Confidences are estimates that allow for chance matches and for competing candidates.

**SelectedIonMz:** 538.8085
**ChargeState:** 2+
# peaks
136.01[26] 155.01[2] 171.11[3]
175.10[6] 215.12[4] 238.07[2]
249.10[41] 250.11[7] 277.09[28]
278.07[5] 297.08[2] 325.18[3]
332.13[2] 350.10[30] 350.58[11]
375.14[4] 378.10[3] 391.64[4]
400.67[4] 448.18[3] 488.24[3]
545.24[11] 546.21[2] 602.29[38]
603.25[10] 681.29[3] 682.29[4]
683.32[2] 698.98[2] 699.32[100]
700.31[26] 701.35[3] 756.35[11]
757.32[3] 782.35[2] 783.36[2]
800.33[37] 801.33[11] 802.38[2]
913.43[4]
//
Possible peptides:
  YLTPGGLSLR (0.99)
Chemical formula: C49H81N13O14
Calculated mass: 1075.6026 Da
Error: -0.1 ppm
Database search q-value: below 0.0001
Residues the ladder does not order: S8-L9
Ion assignments: y(1) at 175.10, a(2) at 249.10, b(2) at 277.09, a(3) at 350.10, y(7)++ at 350.58, y(3) at 375.14, b(3) at 378.10, y(8)-H2O++ at 391.64, y(8)++ at 400.67, y(9)-H2O++ at 448.18, y(4) at 488.24, y(5) at 545.24, y(5) isotope at 546.21, y(6) at 602.29, y(6) isotope at 603.25, y(7)-H2O at 681.29, y(7)-NH3 at 682.29, y(7)-NH3 isotope at 683.32, y(7) at 699.32, y(7) isotope at 700.31, y(8)-H2O at 782.35, y(8) at 800.33, y(8) isotope at 801.33, y(9) at 913.43

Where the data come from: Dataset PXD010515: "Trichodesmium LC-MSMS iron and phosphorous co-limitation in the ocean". Organism of origin: Trichodesmium erythraeum IMS101. Experimental condition: strain: IMS101. Proteins were cut into peptides with trypsin. MS instrument: Orbitrap Fusion. MS2 resolution: low (0.5 m/z tolerance).